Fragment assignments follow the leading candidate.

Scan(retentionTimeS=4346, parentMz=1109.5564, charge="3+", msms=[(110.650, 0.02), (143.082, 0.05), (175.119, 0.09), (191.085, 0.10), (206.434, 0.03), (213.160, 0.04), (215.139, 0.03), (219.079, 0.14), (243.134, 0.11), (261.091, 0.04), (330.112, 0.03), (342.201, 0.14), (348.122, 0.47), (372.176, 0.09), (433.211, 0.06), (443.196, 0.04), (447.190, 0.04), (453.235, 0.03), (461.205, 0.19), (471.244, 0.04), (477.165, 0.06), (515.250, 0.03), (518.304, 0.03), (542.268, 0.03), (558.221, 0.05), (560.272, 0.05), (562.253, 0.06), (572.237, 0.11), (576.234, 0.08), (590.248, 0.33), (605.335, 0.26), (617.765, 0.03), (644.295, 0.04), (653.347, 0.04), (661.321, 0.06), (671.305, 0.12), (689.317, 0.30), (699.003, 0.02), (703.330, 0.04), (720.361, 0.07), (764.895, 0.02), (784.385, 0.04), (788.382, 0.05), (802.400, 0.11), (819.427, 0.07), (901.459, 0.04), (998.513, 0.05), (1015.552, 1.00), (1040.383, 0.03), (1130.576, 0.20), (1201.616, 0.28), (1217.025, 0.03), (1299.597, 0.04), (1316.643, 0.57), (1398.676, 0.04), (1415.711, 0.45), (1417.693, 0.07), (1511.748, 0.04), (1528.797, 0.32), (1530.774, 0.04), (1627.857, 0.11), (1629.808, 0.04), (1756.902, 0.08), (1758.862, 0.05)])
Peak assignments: 175.119: y1 +R; 518.304: y4 +SQK; 605.335: y5 +S; 720.361: y6 +D; 819.427: y7 +V; 1015.552: y9 +PV; 1130.576: y10 +D; 1201.616: y11 +A; 1316.643: y12 +D; 1415.711: y13 +V; 1528.797: y14 +L; 764.895: y14^2; 1627.857: y15 +V; 1756.902: y16 +E; 703.330: y6-NH3; 802.400: y7-NH3; 1398.676: y13-NH3; 191.085: internal SM-CO; 213.160: internal VL; 215.139: internal EI-CO; 219.079: internal SM; 243.134: internal EI; 261.091: internal ME; 330.112: internal SME-H2O; 342.201: internal IEV; 348.122: internal SME; 372.176: internal EIE; 461.205: internal SMEI; 471.244: internal EIEV
Possible identities:
1) SGRMTFTSNKSMEIEVLVDADPVVDSSQKR: 0.90
Error: +5.7 ppm; Explained intensity: 70%; Bond coverage: 13 of 29; Source protein: Cytosolic acyl coenzyme A thioester hydrolase (ACOT7, O00154); Residues: 293-322; Species: Homo sapiens; Neutral mass: 3325.647 Da

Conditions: Species: Homo sapiens. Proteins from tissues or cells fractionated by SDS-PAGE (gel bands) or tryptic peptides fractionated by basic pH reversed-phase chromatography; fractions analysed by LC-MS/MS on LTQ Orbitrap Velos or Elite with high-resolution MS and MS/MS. Sample conditions: clinical group: histologically normal; time: adult; material: spinal cord; extract: basic reversed-phase peptide fractionation; method: basic reversed-phase fractionation, LTQ Orbitrap Elite; fraction: 02. Fragmentation by HCD.